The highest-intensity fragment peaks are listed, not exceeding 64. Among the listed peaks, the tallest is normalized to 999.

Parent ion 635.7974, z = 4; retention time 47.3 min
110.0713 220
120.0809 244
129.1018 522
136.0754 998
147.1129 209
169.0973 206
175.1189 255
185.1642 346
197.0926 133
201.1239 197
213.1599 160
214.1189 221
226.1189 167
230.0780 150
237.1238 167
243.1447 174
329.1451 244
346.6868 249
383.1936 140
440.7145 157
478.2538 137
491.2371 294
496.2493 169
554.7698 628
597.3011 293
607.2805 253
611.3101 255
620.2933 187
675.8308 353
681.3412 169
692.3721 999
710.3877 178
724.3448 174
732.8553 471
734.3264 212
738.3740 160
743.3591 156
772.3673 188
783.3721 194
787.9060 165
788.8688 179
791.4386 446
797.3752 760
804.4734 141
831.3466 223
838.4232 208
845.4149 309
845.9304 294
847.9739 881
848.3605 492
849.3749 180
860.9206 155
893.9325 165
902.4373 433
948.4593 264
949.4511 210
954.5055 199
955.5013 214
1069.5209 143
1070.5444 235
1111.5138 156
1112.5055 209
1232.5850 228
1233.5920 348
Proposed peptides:
1. NRINNMHLDIENEVNNEMANR, 99%
Mods: none | Matched intensity: 27% | Measured neutral mass: 2539.160 Da
Interpreted peaks:
imm(H)	110.07
y1	175.12
b7^2+	440.71
y4	491.24
b9^2+	554.77
b10^2+	611.31
b11^2+	675.83
b12-NH3^2+	724.34
b12^2+	732.86
y6	734.33
b6	743.36
b13-NH3^2+	788.87
b13^2+	797.38
y7-NH3	831.35
y7	848.36

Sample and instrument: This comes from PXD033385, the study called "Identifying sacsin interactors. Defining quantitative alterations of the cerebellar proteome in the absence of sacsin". Species in the dataset: Homo sapiens and Mus musculus. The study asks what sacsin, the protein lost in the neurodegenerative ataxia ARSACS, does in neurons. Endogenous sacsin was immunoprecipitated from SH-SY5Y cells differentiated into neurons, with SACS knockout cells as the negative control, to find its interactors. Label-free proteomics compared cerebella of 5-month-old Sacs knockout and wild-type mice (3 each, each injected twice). Experimental condition: strain: C57BL/6; material: cerebellum; genotype: Sacs knockout; extract: whole tissue lysate (8 M urea); method: Orbitrap Exploris 480. The digest was prepared with trypsin. Fragmentation technique: HCD.